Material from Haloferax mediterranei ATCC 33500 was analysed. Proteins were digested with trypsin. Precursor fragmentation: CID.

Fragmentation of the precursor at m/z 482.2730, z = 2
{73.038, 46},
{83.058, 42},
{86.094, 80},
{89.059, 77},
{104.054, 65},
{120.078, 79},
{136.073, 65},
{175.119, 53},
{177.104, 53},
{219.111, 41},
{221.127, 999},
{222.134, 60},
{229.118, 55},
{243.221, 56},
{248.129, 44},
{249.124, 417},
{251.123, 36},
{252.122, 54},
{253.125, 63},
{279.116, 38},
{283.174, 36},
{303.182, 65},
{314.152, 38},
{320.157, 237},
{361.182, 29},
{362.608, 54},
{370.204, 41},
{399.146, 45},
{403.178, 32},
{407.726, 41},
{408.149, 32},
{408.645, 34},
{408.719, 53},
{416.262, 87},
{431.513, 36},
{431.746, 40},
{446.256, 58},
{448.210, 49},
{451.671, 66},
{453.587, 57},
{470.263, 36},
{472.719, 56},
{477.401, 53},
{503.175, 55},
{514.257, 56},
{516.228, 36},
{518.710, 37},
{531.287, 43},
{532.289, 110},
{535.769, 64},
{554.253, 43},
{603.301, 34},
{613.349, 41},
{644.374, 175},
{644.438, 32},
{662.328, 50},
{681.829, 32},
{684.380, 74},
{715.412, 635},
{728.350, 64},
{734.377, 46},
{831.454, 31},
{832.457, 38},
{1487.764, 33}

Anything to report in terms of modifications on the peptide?
Nope.

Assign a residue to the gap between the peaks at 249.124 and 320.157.
Gap of 71.033 observed, consistent with residue mass 71.037 for alanine (A).

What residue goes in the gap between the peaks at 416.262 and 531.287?
With a residue mass of 115.027, aspartate (D) matches the gap of 115.025.

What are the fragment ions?
- 175.12: y1 +R
- 303.18: y2 +Q
- 416.26: y3 +L
- 531.29: y4 +D
- 644.37: y5 +L
- 715.41: y6 +A
- 431.75: y7^2 +F
- 249.12: b2 +TF
- 320.16: b3 +A
- 514.26: y4-17
- 221.13: a2
- 219.11: internal FA
- 229.12: internal LD
- 470.26: internal LDLQ

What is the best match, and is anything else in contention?
TFALDLQR - very likely

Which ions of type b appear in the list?
b2 and b3.

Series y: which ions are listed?
y1, y2, y3, y4, y5, y6 and y7.

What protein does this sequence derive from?
Poly(3-hydroxyalkanoate) polymerase subunit PhaC (phaC, I3R9Z4), residues 5 to 12.